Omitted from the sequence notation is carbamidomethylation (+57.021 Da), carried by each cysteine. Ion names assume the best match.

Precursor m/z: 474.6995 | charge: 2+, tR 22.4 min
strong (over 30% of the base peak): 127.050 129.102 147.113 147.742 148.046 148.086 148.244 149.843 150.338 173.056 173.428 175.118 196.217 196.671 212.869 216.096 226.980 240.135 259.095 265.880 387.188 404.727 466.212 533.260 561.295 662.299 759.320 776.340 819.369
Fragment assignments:
- y1 +K, 147.11
- y4 +EQE, 533.26
- y5 +E, 662.30
- y6 +N, 776.34
- b2 +GD, 173.06
- y1-H2O, 129.10
- y3-NH3, 387.19
- y6-NH3, 759.32
Peptide call: GDNEEQEK 0.99
Monoisotopic mass: 947.3832 Da; Mass error: +1.3 ppm; Explained intensity: 33%; Bonds covered: 4 of 7; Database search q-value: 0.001; Taxon: Homo sapiens; Neutral mass: 947.384 Da; Order taken from the database: G1-D2, E5-E7

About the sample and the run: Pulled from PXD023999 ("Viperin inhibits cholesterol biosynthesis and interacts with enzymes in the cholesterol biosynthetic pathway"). Sample source (organism): Homo sapiens. The study asks how the antiviral protein viperin affects cholesterol biosynthesis and which proteins it binds. FLAG-tagged viperin or empty vector was expressed in HEK293T cells, and anti-FLAG immunoprecipitates were analysed by label-free proteomics in triplicate to define the viperin interactome. Proteins were proteolysed with trypsin. Instrument and fragmentation method: Orbitrap Fusion, HCD.